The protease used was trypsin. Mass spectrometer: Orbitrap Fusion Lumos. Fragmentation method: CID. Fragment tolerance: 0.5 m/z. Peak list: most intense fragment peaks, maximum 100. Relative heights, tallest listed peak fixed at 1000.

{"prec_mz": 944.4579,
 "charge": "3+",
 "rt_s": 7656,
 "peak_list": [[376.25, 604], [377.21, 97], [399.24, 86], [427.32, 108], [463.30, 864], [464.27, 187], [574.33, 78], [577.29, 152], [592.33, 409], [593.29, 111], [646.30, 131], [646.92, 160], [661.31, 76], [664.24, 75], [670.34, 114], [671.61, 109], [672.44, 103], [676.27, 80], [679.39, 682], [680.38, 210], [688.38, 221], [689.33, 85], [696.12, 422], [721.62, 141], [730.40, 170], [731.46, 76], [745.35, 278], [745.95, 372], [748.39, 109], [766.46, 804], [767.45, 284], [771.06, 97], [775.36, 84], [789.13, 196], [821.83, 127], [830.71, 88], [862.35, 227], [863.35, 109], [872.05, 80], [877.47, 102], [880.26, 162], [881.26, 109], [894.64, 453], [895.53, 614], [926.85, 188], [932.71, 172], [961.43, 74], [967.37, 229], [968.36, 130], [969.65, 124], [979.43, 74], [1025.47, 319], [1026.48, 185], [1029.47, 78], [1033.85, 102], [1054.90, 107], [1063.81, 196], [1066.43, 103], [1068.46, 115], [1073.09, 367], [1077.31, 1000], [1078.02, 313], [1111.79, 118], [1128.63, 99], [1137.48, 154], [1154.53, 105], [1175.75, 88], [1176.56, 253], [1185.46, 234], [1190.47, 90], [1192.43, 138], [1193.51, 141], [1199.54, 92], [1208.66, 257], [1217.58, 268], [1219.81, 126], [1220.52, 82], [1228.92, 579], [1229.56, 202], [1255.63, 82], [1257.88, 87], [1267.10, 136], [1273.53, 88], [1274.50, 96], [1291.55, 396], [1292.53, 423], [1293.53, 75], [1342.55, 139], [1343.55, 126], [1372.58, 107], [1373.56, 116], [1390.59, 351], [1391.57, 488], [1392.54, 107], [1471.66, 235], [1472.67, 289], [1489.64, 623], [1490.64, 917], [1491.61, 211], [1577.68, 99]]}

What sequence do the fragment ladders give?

Given a precursor m/z of 944.4579 and a charge of 3+, the neutral mass equals 2830.352 Da.

Reading the y ions from the C-terminus, with water plus a proton (19.018) as the start:
y1 376.25: +357.23 = K(+229.16)
y2 463.30: +87.05 = S
y3 592.33: +129.03 = E
y4 679.39: +87.06 = S
y5 766.46: +87.07 = S
y6 894.64: +128.18 = Q
y7 1025.47: +130.83 = M
y8 1154.53: +129.06 = E
y9 1255.63: +101.10 = T
y10 1342.55: +86.92 = S
From: last y ion; to: whole peptide (MH+); difference: 1488.81 = a gap (residues unknown)

The b ions, taken from the N-terminus, build up from a proton (1.007):
b(n) 399.24: +398.23 = a gap (residues unknown)
b(n) 688.38: +289.14 = perhaps C(+57.02) + E (order unknown)
b(n) 1029.47: +341.09 = a gap (residues unknown)
b(n) 1192.43: +162.96 = Y
b(n) 1291.55: +99.12 = V
b(n) 1390.59: +99.04 = V
b(n) 1489.64: +99.05 = V

These steps get as far as <398.23><289.14><341.09>YVVVSTEMQSSESK(tmt), leaving the gaps open.

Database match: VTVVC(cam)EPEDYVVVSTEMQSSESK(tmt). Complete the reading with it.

398.23 Da is VTVV, whose residues add up to 398.253.
289.14 Da is C(cam)E, whose residues add up to 289.073.
341.09 Da is PED, whose residues add up to 341.122.
Peptide mass: 2830.346 Da (calculated).

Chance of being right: 0.99
Annotation:
1077.31 → b19 2+
463.30 → y2
766.46 → y5
679.39 → y4
1489.64 → b13
376.25 → y1
1228.92 → b22 2+
894.64 → y6
696.12 → b12 2+
592.33 → y3
1291.55 → b11
1390.59 → b12
1025.47 → y7
767.45 → y5 isotope
745.35 → b13 2+
1471.66 → b13-H2O
1185.46 → b21 2+
688.38 → b6
680.38 → y4 isotope
789.13 → b14 2+
464.27 → y2 isotope
1026.48 → y7 isotope
1137.48 → y8-NH3 or y18 2+
721.62 → y11 2+
1342.55 → y10
1192.43 → b10
646.30 → b11 2+
1343.55 → y10 isotope
969.65 → b17 2+
670.34 → b6-H2O
593.29 → y3 isotope
748.39 → y5-H2O
1372.58 → b12-H2O
1154.53 → y8
877.47 → y6-NH3
771.06 → y12 2+
377.21 → y1 isotope
1273.53 → b11-H2O
399.24 → b4
689.33 → b6 isotope
1255.63 → y9
1029.47 → b9
574.33 → y3-H2O
661.31 → y4-H2O